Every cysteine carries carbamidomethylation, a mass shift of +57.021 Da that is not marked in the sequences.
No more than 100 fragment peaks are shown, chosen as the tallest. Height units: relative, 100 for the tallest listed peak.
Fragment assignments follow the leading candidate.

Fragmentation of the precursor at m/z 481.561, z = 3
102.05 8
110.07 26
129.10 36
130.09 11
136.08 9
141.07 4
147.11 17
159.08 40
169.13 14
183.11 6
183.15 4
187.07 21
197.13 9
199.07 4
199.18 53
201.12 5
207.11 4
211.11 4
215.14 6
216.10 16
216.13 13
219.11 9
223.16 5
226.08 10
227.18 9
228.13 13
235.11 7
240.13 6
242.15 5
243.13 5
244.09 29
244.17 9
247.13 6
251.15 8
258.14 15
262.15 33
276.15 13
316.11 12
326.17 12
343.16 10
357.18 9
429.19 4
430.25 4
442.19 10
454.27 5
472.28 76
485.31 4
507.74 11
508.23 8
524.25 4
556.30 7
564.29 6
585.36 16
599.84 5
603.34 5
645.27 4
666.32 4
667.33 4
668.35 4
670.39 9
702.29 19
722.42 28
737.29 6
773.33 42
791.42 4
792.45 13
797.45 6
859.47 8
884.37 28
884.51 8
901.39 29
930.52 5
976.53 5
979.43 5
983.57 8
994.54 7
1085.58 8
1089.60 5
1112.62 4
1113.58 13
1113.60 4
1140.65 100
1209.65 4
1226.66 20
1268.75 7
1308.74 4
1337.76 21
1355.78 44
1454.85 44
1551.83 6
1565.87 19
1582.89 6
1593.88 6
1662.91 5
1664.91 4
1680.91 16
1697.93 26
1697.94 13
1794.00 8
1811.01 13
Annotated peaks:
262.15 y2 +SR
645.27 y5 +HMD
702.29 y6 +G
773.33 y7 +A
901.39 y8 +Q
507.74 y9^2+ +I
564.29 y10^2+ +L
187.07 b2 +DA
316.11 b3 +E
429.19 b4 +L
884.37 y8-17
442.19 y8-18^2+
159.08 a2
102.05 immonium E
110.07 immonium H
Matches: {"DAELIQAGHMDSR": "almost certain"}
Modified residues: none
Intensity explained: 22%
Bonds covered: 8 of 12
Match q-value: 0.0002
Order taken from the database: D1-A2, H9-D11, S12-R13

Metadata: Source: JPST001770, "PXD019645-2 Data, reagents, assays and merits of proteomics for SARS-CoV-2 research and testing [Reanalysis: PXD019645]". enzyme=trypsin. MS/MS acquired on Orbitrap Fusion Lumos.